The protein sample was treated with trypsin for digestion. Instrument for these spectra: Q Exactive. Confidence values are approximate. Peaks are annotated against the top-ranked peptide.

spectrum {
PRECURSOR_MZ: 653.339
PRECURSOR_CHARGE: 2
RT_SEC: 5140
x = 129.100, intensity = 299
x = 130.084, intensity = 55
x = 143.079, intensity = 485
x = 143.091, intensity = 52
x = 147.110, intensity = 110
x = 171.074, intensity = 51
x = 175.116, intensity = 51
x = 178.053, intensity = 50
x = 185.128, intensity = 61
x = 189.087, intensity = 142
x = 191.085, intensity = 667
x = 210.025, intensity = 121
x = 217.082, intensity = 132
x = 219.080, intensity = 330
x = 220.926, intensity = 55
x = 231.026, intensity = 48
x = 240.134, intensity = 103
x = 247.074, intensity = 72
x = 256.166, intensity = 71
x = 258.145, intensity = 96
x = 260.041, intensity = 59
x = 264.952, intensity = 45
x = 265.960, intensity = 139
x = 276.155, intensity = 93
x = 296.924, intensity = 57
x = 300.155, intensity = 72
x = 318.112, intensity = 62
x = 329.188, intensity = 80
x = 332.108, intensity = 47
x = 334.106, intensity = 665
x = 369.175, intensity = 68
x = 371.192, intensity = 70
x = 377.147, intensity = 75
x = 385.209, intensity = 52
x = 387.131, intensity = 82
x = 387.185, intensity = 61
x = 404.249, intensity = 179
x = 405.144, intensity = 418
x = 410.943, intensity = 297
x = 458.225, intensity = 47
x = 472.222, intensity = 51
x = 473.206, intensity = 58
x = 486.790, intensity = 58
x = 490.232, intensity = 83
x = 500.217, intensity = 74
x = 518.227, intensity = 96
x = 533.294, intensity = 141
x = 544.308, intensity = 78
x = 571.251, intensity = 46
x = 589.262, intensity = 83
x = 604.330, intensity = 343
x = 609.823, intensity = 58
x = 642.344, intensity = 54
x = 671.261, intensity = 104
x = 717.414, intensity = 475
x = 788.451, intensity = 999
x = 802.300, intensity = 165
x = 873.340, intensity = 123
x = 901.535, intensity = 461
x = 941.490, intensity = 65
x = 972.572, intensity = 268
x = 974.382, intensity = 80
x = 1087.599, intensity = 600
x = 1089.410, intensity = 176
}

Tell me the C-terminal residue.
It is lysine (K).

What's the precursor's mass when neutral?
M = (m/z − 1.00728) × 2 = 1304.663 Da.

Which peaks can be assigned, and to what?
147.11,y1 +K
276.16,y2 +E
404.25,y3 +K
533.29,y4 +E
604.33,y5 +A
717.41,y6 +L
788.45,y7 +A
901.54,y8 +L
972.57,y9 +A
486.79,y9²⁺
1087.60,y10 +D
544.31,y10²⁺
609.82,y11²⁺ +M
219.08,b2 +SM
334.11,b3 +D
405.14,b4 +A
518.23,b5 +L
589.26,b6 +A
130.08,y1-NH3
258.15,y2-H2O
387.13,b4-H2O
500.22,b5-H2O
571.25,b6-H2O
191.09,a2
377.15,a4
490.23,a5
185.13,internal-AL
247.07,internal-MD
256.17,internal-ALA
300.16,internal-DAL
318.11,internal-MDA
369.18,internal-EKE-H2O
371.19,internal-DALA
385.21,internal-ALAE
387.19,internal-EKE
458.23,internal-AEKE

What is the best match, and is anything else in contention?
SMDALALAEKEK
Conf.: 0.99

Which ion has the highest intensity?
Ion: y7. m/z: 788.451. Corresponds to the last 7 residues (ALAEKEK), charge 1+.

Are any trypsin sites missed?
Missed cleavage count: 1; located after K10.